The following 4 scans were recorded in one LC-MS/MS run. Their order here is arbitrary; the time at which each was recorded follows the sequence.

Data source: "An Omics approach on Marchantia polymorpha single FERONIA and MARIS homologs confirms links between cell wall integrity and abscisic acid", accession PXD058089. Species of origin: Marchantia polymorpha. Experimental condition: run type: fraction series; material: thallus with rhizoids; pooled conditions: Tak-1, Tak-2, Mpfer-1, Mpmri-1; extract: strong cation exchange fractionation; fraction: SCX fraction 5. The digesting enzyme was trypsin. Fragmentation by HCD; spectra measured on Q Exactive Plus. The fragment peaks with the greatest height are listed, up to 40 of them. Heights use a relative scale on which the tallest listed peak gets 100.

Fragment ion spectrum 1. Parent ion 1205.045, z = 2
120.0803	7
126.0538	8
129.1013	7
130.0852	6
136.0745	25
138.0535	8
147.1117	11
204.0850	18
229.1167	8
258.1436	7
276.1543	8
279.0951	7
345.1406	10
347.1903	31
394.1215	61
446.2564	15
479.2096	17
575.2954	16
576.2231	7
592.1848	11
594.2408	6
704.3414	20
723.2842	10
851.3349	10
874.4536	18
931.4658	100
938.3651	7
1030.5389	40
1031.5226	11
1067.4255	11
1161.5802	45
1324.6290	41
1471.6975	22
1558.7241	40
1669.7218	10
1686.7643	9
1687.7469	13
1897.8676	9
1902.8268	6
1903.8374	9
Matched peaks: 147.1117 y1 +K, 276.1543 y2 +E, 347.1903 y3 +A, 446.2564 y4 +V, 575.2954 y5 +E, 704.3414 y6 +E, 874.4536 y8 +GI, 931.4658 y9 +G, 1030.5389 y10 +V, 1161.5802 y11 +M, 1324.6290 y12 +Y, 1471.6975 y13 +F, 1558.7241 y14 +S, 1686.7643 y15 +Q, 1902.8268 y17 +SE, 279.0951 b2 +YD, 394.1215 b3 +D, 594.2408 b5 +LS, 723.2842 b6 +E, 851.3349 b7 +Q, 938.3651 b8 +S, 129.1013 y1-H2O, 130.0852 y1-NH3, 258.1436 y2-H2O, 576.2231 b5-H2O, 1067.4255 b9-H2O, 1687.7469 b15-H2O, 229.1167 internal DL, 345.1406 internal SEQ, 120.0803 imm(F), 136.0745 imm(Y), 1903.8374 y17 isotope
Ranked matches:
1. YDDLSEQSFYMVGGIEEVAEK, probability 99%
Retention time: 92.2 min

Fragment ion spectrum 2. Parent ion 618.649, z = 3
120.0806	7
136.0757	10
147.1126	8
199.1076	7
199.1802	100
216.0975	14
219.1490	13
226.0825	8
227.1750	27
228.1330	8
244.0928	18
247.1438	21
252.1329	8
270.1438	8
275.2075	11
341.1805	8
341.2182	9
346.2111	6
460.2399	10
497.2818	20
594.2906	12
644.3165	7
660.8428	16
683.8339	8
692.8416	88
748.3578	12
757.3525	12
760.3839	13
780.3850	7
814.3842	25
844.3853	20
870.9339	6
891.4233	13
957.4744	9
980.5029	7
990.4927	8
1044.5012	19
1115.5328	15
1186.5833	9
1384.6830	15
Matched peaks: 147.1126 y1 +K, 275.2075 y2 +K, 594.2906 y5 +GM(ox)D, 757.3525 y6 +Y, 844.3853 y7 +S, 957.4744 y8 +L, 1044.5012 y9 +S, 1115.5328 y10 +A, 1186.5833 y11 +A, 644.3165 y12++ +T, 1384.6830 y13 +P, 692.8416 y13++, 814.3842 y15++ +NE, 870.9339 y16++ +I, 227.1750 b2 +II, 341.2182 b3 +N, 780.3850 y7-CH4SO, 980.5029 y9-CH4SO, 660.8428 y13-CH4SO++, 683.8339 y13-H2O++, 748.3578 y14-H2O++, 199.1802 a2, 199.1076 internal PT, 216.0975 internal NE-CO, 226.0825 internal NE-H2O, 228.1330 internal IN, 244.0928 internal NE, 252.1329 internal PTA-H2O, 270.1438 internal PTA, 341.1805 internal PTAA, 136.0757 imm(Y)
Ranked matches:
1. IINEPTAASLSYGM(ox)DKK, probability 99%
Retention time: 54.0 min

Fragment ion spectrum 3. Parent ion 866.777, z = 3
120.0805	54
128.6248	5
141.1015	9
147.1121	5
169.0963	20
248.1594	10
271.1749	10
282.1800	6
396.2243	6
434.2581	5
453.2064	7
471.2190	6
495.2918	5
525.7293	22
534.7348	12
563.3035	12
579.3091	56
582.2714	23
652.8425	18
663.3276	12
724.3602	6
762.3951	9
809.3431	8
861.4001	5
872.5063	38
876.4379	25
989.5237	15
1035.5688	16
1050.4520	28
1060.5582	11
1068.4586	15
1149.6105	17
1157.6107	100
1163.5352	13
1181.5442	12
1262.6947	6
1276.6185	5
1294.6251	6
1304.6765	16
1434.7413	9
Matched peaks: 147.1121 y1 +K, 248.1594 y2 +T, 434.2581 y4 +SV, 663.3276 y6 +ND, 762.3951 y7 +V, 876.4379 y8 +N, 989.5237 y9 +I, 1060.5582 y10 +A, 1157.6107 y11 +P, 579.3091 y11++, 1304.6765 y12 +F, 652.8425 y12++, 809.3431 b6, 1068.4586 b9 +TGT, 1181.5442 b10 +L, 1294.6251 b11 +L, 1050.4520 b9-H2O, 1163.5352 b10-H2O, 1276.6185 b11-H2O, 141.1015 internal PA-CO, 169.0963 internal PA, 282.1800 internal PAI, 396.2243 internal PAIN, 495.2918 internal PAINV, 120.0805 imm(F)
Ranked matches:
1. LYQM(ox)QETGTLLFPAINVNDSVTK, probability 99%
Likely interfering peptide: AGGLGDLNYPLVSDLTK [z=2] - 471.2190 b6, 563.3035 y5, 861.4001 b9, 872.5063 y8, 1035.5688 y9, 1149.6105 y10, 1262.6947 y11, 1434.7413 y13
Retention time: 88.6 min

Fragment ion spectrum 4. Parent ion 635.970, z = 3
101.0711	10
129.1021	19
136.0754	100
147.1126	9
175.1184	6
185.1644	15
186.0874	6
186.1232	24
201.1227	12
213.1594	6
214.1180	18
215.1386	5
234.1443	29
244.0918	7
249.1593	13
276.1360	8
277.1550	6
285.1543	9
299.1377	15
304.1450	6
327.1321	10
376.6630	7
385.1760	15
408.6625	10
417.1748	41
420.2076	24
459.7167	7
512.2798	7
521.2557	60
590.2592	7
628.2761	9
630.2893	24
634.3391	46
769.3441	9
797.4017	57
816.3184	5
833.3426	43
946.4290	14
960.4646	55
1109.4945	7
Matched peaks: 147.1126 y1 +K, 234.1443 y2 +S, 420.2076 y4 +GE, 521.2557 y5 +T, 634.3391 y6 +I, 797.4017 y7 +Y, 960.4646 y8 +Y, 276.1360 b2 +M(ox)K, 590.2592 b5 +EGQ, 833.3426 b7 +QD, 417.1748 b7++, 946.4290 b8 +I, 1109.4945 b9 +Y, 129.1021 y1-H2O, 769.3441 b7-CH4SO, 816.3184 b7-NH3, 408.6625 b7-NH3++, 630.2893 precursor-NH3+++, 186.0874 internal GQ, 215.1386 internal IT, 244.0918 internal QD, 249.1593 internal IY-CO, 277.1550 internal IY, 299.1377 internal YY-CO, 327.1321 internal YY, 101.0711 imm(Q), 136.0754 imm(Y)
Ranked matches:
1. M(ox)KEGQQDIYYITGESK, probability 99%
Retention time: 52.2 min